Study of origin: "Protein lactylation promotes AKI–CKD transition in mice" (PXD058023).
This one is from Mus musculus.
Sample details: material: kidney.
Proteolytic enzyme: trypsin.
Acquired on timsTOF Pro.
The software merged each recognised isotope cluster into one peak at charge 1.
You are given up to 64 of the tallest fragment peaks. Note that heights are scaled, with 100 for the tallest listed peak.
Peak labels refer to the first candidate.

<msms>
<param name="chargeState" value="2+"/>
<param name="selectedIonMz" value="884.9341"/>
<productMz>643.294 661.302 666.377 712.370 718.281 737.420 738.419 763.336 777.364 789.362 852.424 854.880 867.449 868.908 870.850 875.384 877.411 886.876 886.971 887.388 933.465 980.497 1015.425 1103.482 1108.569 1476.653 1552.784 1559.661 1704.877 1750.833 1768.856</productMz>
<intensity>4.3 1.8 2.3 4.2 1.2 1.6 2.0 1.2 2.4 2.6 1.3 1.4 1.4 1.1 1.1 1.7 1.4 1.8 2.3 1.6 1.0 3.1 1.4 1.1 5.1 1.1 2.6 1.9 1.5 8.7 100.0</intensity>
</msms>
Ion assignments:
mz,ion
643.294,b5-H2O
661.302,b5
666.377,y6
712.370,y12 2+
737.420,y7
789.362,b6
980.497,y9
1015.425,b8-NH3
1103.482,b9
1108.569,y10
1552.784,y13
1768.856,prec
Plausible peptides:
* SEETK[hydroxyisobutyryl]QNEAFSLTAK (prob. 40%)
* something unlisted (prob. 60%)